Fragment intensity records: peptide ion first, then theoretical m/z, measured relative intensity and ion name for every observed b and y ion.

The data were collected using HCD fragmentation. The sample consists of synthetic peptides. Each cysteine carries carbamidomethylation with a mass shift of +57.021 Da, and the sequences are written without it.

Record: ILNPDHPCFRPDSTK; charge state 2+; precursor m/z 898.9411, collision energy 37
147.113	5	y1
227.175	25	b2
335.193	9	y3
341.218	9	b3
547.272	10	y5
554.266	15	y9(2+)
622.796	16	y10(2+)
703.373	3	y6
728.836	19	y12(2+)
785.857	5	y13(2+)
842.399	4	y14(2+)
850.442	4	y7
1010.472	7	y8
1107.525	100	y9
1244.584	34	y10
1359.611	4	y11
1456.664	16	y12
1570.707	5	y13

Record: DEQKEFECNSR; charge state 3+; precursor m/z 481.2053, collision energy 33
175.119	17	y1
245.077	28	b2
262.151	21	y2
268.616	8	y4(2+)
373.135	7	b3
376.194	46	y3
406.671	2	y6(2+)
501.230	3	b4
535.240	24	y8(2+)
536.225	100	y4
599.269	5	y9(2+)
630.273	17	b5
665.267	42	y5
777.341	9	b6
812.336	31	y6
906.384	2	b7
941.378	29	y7
1069.473	1	y8

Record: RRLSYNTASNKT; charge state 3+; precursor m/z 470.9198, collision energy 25
120.066	10	y1
248.160	6	y2
395.720	2	b6(2+)
446.243	7	b7(2+)
449.235	2	y4
481.762	44	b8(2+)
525.278	57	b9(2+)
582.299	100	b10(2+)
646.347	43	b11(2+)

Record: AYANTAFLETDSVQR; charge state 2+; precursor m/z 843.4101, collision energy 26
175.119	6	y1
235.108	28	b2
303.178	8	y2
306.145	13	b3
402.246	3	y3
420.188	7	b4
489.278	17	y4
521.235	14	b5
592.273	10	b6
604.305	12	y5
633.820	1	y11(2+)
690.841	2	y12(2+)
705.353	35	y6
726.360	3	y13(2+)
739.341	4	b7
834.395	82	y7
852.425	3	b8
947.479	66	y8
981.468	2	b9
1094.548	100	y9
1165.585	55	y10
1266.632	23	y11
1380.675	13	y12
1451.713	10	y13

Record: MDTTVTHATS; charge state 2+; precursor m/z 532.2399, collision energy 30
104.052	73	immonium M
106.050	34	y1
207.098	13	y2
247.075	100	b2
348.122	16	b3
415.194	25	y4
516.241	42	y5
615.310	31	y6
716.357	33	y7
817.405	76	y8
932.432	48	y9

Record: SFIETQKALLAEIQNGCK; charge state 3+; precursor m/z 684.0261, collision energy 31
147.113	25	y1
235.108	95	b2
307.143	12	y2
348.192	23	b3
364.165	30	y3
453.240	19	b8(2+)
477.234	9	b4
478.208	43	y4
606.266	59	y5
672.869	8	y12(2+)
706.341	17	b6
719.350	87	y6
787.422	24	y14(2+)
834.436	8	b7
848.393	85	y7
851.943	28	y15(2+)
905.473	66	b8
908.485	34	y16(2+)
919.430	100	y8
1018.557	59	b9
1032.514	42	y9
1131.641	7	b10
1145.598	20	y10
1216.635	9	y11

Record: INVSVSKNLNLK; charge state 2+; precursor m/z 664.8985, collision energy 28
147.113	13	y1
228.134	100	b2
260.197	13	y2
327.203	26	b3
374.240	9	y3
414.235	13	b4
501.801	26	y9(2+)
551.335	52	y10(2+)
600.335	4	b6
601.367	13	y5
608.356	61	y11(2+)
729.462	13	y6
816.494	57	y7
842.473	4	b8
915.562	26	y8
955.557	9	b9
1002.594	78	y9
1069.600	9	b10
1101.663	30	y10
1182.684	4	b11

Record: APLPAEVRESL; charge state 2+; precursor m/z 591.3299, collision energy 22
132.102	2	y1
169.097	20	b2
282.181	35	b3
450.743	38	y8(2+)
504.278	2	y4
507.285	28	y9(2+)
525.783	5	b10(2+)
555.811	13	y10(2+)
579.314	2	b6
603.346	3	y5
678.382	1	b7
732.389	3	y6
803.426	5	y7
900.479	100	y8
1013.563	13	y9

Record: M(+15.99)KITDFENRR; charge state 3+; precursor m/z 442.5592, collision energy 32
175.119	41	y1
195.114	3	b3(2+)
223.135	17	y3(2+)
276.138	5	b2
287.656	12	y4(2+)
361.191	60	y5(2+)
389.222	4	b3
418.704	8	y6(2+)
445.263	3	y3
469.228	57	y7(2+)
490.269	1	b4
525.770	100	y8(2+)
574.306	52	y4
589.817	20	y9(2+)
605.296	2	b5
721.374	2	y5
836.401	2	y6
937.449	2	y7

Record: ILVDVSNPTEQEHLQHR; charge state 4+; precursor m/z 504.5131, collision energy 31
175.119	12	y1
227.175	31	b2
312.178	10	y2
326.244	3	b3
345.693	4	y5(2+)
410.215	2	y6(2+)
425.546	36	y10(3+)
440.236	16	y3
441.271	15	b4
474.244	4	y7(2+)
538.765	19	y8(2+)
540.339	3	b5
553.320	15	y4
589.289	37	y9(2+)
637.815	100	y10(2+)
690.379	14	y5
694.837	8	y11(2+)
738.353	11	y12(2+)
741.414	1	b7
787.887	3	y13(2+)
819.422	8	y6
845.401	5	y14(2+)
947.481	6	y7
1076.523	4	y8
1177.571	2	y9
1274.624	2	y10

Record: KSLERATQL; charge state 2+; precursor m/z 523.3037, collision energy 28
132.102	4	y1
216.134	6	b2
260.160	6	y2
329.218	2	b3
361.208	2	y3
393.727	4	b7(2+)
457.756	39	b8(2+)
458.261	25	b4
588.346	7	y5
614.362	2	b5
685.399	3	b6
717.389	13	y6
786.447	11	b7
830.473	33	y7
914.505	3	b8
917.505	100	y8

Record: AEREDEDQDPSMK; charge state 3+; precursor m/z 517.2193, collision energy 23
353.165	10	y6(2+)
365.654	20	b6(2+)
410.679	10	y7(2+)
423.167	60	b7(2+)
462.238	100	y4
487.197	30	b8(2+)
544.710	50	b9(2+)
577.265	50	y5
601.258	20	b5
675.286	10	y11(2+)
705.324	30	y6
730.300	30	b6
820.351	20	y7
845.327	20	b7

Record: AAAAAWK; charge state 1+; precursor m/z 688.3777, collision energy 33
143.081	16	b2
147.113	27	y1
214.119	53	b3
285.156	96	b4
333.192	100	y2
356.193	75	b5
404.229	44	y3
475.266	25	y4
542.272	16	b6
546.303	14	y5

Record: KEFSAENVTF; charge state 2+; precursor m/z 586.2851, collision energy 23
166.086	41	y1
267.134	77	y2
366.202	2	y3
403.688	8	b7(2+)
405.213	4	b3
453.222	22	b8(2+)
480.245	2	y4
492.245	2	b4
503.746	60	b9(2+)
563.282	6	b5
609.288	2	y5
692.325	9	b6
806.368	29	b7
905.436	100	b8
1006.484	50	b9